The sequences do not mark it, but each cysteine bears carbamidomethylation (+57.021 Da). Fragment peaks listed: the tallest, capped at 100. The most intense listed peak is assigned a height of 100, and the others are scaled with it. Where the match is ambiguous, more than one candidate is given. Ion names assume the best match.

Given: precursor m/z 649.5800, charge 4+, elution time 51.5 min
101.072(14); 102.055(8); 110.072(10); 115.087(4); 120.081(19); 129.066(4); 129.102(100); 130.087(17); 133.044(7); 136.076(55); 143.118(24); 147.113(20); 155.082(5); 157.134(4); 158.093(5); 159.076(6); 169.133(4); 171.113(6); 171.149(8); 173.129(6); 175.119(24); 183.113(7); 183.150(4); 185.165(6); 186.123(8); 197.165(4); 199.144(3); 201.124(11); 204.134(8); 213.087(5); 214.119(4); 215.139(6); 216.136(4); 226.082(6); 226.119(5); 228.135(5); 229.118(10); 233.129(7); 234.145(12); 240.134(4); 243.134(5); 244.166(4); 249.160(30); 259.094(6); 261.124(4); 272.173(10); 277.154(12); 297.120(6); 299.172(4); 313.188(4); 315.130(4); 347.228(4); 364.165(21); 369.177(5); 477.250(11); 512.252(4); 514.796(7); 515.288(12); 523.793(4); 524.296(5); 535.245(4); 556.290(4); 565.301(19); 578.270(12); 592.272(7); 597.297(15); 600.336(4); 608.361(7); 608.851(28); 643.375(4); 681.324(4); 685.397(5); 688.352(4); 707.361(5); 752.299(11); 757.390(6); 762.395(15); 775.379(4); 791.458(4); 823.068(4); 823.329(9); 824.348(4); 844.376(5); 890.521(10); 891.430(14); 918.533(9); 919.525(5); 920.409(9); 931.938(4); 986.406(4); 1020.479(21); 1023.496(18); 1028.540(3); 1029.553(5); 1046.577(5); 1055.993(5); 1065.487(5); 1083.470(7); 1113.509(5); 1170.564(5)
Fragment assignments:
102.055: Imm-E
129.102: b(2)^2+
130.087: y(1)-NH3
133.044: Imm-C(cam)
136.076: Imm-Y
147.113: y(1)
186.123: b(5)^3+
204.134: y(2)
313.188: b(6)-H2O^2+
364.165: y(3)
477.250: y(4)
592.272: y(5)
643.375: b(6)
752.299: y(6)
823.068: y(21)^3+
823.329: y(7)
920.409: y(15)^2+
986.406: y(8)
1020.479: y(17)^2+
1055.993: y(18)^2+
1083.470: y(9)
1113.509: y(19)^2+
Shortlist: {"KKLDASILEDRDKPYACDICGK": "99%"}
Modifications: only the fixed ones | Formula: C110H183N31O37S2 | Mass error: +2.9 ppm | Matched intensity: 37% | Protein: Zinc finger protein ubi-d4 (DPF2, Q92785) | Position in protein: 195-216

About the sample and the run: Biological source: Homo sapiens. Recorded for this sample: strain: primary human umbilical vein endothelial cells (HUVEC); material: cells; extract: nuclear protein fraction; treatment: untreated control; method: Q Exactive, data-dependent label-free. Digestion of the proteins employed trypsin. The technique used to fragment the peptides was HCD.